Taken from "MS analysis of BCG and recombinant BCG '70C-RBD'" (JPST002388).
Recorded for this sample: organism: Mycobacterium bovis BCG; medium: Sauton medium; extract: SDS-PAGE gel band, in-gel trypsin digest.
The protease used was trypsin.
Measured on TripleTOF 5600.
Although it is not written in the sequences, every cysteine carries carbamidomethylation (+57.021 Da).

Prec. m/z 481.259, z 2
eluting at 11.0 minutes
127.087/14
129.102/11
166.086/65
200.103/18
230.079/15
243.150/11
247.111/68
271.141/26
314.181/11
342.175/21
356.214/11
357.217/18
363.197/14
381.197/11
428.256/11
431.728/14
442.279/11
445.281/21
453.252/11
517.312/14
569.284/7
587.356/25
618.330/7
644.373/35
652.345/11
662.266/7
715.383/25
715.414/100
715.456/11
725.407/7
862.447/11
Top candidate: VM[Oxidation]AGAAAQVK
Conf.: confident, 99%
Other candidates: none close
Molecular formula: C40H72N12O13S | Backbone bonds with an ion: 5 of 9 | Order taken from the database: A7-K10
Identified fragments:
ion	m/z
y1-H2O+	129.102
int AQ	200.103
b2+	247.111
int AAQ	271.141
y7-NH3++	314.181
y3-NH3+	357.217
y4-NH3+	428.256
y9++	431.728
y4+	445.281
y6+	587.356
y7+	644.373
b8-CH4SO+	652.345
y8+	715.414
y9+	862.447